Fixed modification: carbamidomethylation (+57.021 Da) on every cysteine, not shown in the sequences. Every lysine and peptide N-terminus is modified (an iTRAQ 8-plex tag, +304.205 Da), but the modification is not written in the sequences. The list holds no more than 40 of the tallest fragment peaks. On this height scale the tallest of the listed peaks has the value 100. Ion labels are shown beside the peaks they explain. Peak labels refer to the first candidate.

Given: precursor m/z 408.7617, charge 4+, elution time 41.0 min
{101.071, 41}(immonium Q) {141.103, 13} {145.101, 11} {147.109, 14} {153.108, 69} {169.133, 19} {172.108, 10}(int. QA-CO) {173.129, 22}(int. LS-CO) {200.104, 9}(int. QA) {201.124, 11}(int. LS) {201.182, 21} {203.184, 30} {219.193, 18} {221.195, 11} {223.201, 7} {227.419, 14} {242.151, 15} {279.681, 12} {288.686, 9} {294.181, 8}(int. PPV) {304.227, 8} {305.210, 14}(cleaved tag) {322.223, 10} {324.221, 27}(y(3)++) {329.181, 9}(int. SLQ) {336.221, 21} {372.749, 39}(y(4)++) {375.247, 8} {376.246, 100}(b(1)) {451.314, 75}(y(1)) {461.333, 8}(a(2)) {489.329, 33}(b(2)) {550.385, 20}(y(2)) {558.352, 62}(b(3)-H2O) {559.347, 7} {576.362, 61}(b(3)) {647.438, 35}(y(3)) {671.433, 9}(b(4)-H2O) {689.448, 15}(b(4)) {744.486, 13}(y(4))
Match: ALSLQAPPVK (99%)
Calculated mass: 1631.0232 Da
Cleavages seen: 8 of 9
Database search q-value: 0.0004
From protein: Ras GTPase-activating protein 4B (LOC102184306, A0A452G8W3)
Protein positions: 559-568

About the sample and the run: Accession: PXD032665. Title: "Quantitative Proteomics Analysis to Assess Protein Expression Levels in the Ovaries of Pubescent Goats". The sample analysed here came from Capra hircus. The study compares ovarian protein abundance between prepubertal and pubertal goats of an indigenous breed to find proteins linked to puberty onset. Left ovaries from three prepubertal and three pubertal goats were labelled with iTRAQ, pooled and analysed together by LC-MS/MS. Experimental condition: strain: Anhui white goat; material: ovary; itraq mix: prepubertal and pubertal ovaries. Cleaved with trypsin. The experiment used Q Exactive HF as its mass spectrometer.